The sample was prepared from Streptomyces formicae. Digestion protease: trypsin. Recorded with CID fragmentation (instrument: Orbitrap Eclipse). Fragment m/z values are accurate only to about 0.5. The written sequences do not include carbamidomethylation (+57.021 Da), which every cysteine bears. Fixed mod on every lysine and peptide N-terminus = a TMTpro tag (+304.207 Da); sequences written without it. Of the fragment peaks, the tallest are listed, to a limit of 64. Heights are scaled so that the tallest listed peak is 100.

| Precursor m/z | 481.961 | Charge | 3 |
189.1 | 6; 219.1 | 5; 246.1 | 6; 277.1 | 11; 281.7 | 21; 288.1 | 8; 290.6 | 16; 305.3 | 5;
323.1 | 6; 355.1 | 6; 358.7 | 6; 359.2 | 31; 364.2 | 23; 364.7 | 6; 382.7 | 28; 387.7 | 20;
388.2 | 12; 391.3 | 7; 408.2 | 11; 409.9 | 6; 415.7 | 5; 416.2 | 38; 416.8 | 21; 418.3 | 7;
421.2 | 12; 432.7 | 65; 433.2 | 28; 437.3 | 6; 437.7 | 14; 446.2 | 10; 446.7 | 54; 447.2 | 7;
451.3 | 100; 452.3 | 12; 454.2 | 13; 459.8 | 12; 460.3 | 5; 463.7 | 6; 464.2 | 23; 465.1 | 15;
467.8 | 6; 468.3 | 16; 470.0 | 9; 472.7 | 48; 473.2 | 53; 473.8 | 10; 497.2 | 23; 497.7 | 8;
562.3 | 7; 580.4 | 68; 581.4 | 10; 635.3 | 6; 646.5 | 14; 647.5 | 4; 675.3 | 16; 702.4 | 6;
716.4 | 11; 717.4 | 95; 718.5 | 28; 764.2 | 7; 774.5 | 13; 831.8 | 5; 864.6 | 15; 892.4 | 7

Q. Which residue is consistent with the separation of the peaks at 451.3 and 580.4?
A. The spacing of 129.1 matches glutamate (E), whose residue mass is 129.0.

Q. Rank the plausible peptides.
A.
- LLDAFEK, probability 99%

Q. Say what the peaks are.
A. 451.3 is y(1), 717.4 is b(4), 580.4 is y(2), 432.7 is b(5)^2, 359.2 is b(4)^2, 718.5 is b(4) isotope, 497.2 is b(6)^2, 864.6 is b(5), 646.5 is b(3), 452.3 is y(1) isotope, 581.4 is y(2) isotope, 562.3 is y(2)-H2O, 418.3 is b(1), 647.5 is b(3) isotope